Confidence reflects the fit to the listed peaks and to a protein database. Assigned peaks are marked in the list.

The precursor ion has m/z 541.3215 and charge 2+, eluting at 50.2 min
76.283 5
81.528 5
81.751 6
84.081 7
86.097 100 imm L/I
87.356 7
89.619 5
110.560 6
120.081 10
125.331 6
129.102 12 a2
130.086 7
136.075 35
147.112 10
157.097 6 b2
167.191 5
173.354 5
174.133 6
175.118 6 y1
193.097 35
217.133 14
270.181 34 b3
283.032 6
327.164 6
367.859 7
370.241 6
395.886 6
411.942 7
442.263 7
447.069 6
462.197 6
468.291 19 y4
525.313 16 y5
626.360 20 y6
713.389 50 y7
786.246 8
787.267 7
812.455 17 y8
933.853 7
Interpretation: VGLVSTGPPVR
Estimated confidence: 99%
PTMs: none
Molecular formula: C48H84N14O14
Intensity explained: 53%
From protein: Aminomethyltransferase (AMT, A0A671YXI7)
Protein positions: 340-350
Taxon: Sparus aurata
Order taken from the database: V1-G2, P8-V10

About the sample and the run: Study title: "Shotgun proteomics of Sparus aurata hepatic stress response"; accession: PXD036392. Sample species: Sparus aurata. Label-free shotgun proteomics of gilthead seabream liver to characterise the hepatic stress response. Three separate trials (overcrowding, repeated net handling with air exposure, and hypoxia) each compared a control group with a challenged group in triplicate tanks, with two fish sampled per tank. The sample: material: liver; trial: overcrowding; time: 54 days. The digest was prepared with trypsin. These spectra were measured on Q Exactive.